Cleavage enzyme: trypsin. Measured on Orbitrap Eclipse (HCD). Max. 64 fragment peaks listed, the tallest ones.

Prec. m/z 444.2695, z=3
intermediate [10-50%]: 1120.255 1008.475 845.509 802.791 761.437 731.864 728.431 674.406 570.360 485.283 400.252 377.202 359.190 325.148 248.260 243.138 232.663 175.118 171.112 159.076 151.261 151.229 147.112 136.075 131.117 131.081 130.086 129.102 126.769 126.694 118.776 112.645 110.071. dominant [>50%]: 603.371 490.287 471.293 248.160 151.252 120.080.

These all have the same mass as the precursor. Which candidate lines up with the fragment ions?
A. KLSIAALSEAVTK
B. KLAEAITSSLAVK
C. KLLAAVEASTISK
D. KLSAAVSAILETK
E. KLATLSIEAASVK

The peptide is KLSAAVSAILETK (D).

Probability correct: 99%
Identified fragments:
b5: 471.29
y2: 248.16
y4: 490.29
y5: 603.37
y7: 761.44
b8: 728.43
y1: 147.11
b6: 570.36
y1-H2O: 129.10
y3-H2O: 359.19
y3: 377.20
y6: 674.41
internal-SA: 159.08
internal-SA-CO: 131.08
b4: 400.25
y1-NH3: 130.09
internal-AV: 171.11